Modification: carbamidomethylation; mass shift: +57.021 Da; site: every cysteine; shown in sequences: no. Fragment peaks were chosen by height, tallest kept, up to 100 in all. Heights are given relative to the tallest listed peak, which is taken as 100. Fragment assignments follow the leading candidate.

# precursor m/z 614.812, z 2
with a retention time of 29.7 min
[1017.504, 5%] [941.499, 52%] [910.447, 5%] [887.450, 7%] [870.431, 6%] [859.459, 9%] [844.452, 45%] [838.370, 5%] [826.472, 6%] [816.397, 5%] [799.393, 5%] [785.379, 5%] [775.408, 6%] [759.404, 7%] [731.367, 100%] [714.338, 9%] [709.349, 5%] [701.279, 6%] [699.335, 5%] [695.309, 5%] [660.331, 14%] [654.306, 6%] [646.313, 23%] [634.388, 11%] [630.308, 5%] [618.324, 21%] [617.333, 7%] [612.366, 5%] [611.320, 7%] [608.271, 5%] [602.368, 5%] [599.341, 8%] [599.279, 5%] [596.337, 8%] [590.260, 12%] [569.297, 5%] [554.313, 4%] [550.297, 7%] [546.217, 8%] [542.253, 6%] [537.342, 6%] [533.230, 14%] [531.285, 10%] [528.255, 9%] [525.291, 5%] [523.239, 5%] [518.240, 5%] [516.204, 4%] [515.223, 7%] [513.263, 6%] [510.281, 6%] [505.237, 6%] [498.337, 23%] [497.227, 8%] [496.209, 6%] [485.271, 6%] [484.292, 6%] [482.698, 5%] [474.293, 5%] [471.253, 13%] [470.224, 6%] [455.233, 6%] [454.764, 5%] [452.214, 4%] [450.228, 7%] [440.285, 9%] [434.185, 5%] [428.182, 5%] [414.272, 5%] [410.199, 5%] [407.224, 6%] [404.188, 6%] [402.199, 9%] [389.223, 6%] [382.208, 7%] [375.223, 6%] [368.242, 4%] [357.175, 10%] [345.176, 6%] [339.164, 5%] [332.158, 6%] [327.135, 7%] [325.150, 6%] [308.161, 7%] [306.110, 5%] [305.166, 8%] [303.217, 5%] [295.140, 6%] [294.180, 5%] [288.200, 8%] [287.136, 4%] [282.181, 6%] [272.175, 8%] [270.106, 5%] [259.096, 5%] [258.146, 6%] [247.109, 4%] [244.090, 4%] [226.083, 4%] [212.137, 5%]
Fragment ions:
288.200: y2 +IR
531.285: y4 +NE
660.331: y5 +E
731.367: y6 +A
844.452: y7 +I
941.499: y8 +P
471.253: y8(2+)
569.297: b6
714.338: y6-NH3
513.263: y9-NH3(2+)
270.106: b3-H2O
282.181: internal PIA
339.164: internal NEI-H2O
357.175: internal NEI
654.306: internal PIAENE
ID: ADTPIAENEIR (firm)
PTMs: none; Theoretical neutral mass: 1227.6095 Da; Neutral mass: 1227.609 Da; Order not fixed by the main ion series: A1-T3, N8-E9, I10-R11

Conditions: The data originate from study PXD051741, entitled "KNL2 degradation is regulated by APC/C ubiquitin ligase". Source organism: Arabidopsis thaliana. Conditions of this sample: extract: IgG bead affinity purification, in-gel tryptic digest. Enzyme: trypsin. Instrument | maXis.